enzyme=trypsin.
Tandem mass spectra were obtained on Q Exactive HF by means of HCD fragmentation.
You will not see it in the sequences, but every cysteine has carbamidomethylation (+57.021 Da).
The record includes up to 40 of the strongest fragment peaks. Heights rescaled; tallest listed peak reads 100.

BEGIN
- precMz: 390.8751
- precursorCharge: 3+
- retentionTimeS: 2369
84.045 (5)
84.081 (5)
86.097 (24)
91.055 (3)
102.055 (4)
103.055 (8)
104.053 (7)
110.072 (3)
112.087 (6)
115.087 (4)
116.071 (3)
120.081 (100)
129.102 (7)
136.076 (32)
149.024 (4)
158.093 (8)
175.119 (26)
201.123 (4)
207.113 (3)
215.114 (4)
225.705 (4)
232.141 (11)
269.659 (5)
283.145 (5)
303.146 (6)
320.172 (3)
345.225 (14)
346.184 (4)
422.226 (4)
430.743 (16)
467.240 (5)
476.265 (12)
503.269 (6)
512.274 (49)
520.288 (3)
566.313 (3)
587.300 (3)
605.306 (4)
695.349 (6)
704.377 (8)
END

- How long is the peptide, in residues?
  It has 9 residues.

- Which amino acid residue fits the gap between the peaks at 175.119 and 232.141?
  The two peaks differ by 57.022; this matches glycine (G), residue mass 57.021.

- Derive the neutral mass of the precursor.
  1169.603 Da, the result of (m/z minus 1.00728) times 3.

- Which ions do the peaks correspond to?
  [(175.119, "y1"), (232.141, "y2"), (345.225, "y3"), (476.265, "y4"), (605.306, "y5"), (704.377, "y6"), (430.743, "y7^2"), (512.274, "y8^2"), (467.240, "b3"), (566.313, "b4"), (695.349, "b5"), (158.093, "y1-17"), (215.114, "y2-17"), (587.300, "y5-18"), (422.226, "y7-17^2"), (503.269, "y8-18^2"), (283.145, "a2"), (320.172, "internal YR"), (84.045, "immonium E-18"), (86.097, "immonium L/I"), (102.055, "immonium E"), (104.053, "immonium M"), (112.087, "immonium R-17"), (120.081, "immonium F"), (136.076, "immonium Y")]

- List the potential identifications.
  FYRVEMLGR (prob. 99%)

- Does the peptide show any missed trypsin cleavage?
  After R3; 1 in total.

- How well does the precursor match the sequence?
  Calc. m/z 390.8745, error +1.6 ppm.